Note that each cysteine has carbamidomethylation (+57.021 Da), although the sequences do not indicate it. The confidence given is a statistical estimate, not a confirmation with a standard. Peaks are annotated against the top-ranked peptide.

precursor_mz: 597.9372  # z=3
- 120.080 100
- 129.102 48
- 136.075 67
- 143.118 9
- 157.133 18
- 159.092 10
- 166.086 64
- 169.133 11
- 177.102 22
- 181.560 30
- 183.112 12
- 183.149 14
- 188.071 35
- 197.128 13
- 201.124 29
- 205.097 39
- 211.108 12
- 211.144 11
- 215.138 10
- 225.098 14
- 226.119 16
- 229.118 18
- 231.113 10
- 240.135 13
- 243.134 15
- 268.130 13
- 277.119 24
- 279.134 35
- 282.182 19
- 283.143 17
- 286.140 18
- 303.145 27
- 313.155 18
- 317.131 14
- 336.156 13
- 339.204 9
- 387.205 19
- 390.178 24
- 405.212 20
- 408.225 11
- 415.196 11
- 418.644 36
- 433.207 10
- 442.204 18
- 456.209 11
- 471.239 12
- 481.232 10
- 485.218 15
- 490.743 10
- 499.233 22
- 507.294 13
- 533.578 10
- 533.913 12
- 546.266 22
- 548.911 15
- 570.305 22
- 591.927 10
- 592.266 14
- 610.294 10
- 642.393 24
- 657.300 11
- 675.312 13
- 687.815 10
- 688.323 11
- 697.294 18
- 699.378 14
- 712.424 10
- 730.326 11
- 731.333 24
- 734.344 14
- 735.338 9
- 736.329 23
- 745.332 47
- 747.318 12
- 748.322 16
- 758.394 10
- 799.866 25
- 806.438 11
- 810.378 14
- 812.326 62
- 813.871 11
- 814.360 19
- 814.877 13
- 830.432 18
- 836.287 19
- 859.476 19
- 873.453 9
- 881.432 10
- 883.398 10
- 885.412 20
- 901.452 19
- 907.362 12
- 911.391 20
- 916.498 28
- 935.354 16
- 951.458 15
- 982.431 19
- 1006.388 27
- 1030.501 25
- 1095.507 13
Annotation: 166.086 [y1] | 303.145 [y2] | 390.178 [y3] | 546.266 [y5] | 810.378 [y7] | 490.743 [y9²⁺] | 814.877 [y14²⁺] | 697.294 [b5] | 812.326 [b6] | 911.391 [b7] | 982.431 [b8] | 1095.507 [b9] | 745.332 [b13²⁺] | 813.871 [b14²⁺] | 471.239 [y4-H2O] | 675.312 [y12-NH3²⁺] | 736.329 [b13-H2O²⁺] | 283.143 [a2] | 883.398 [a7] | 591.927 [precursor-H2O³⁺] | 592.266 [precursor-NH3³⁺] | 286.140 [DVA internal] | 336.156 [ALE(na) internal] | 120.080 [imm(F)] | 136.075 [imm(Y)]
Likeliest peptide: YFDRDDVALEGVSHF plus a sodium ion in place of a proton (+21.982 Da), site not determined
ID confidence: 90%
Protein: Ferritin light chain (FTL, P02792) | Organism: Homo sapiens | Neutral mass: 1790.790 Da

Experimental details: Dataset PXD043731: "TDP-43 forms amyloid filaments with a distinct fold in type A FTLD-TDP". Sample source (organism): Homo sapiens. Peptides were produced with chymotrypsin as the protease. Spectra from Orbitrap Eclipse, fragmentation method HCD.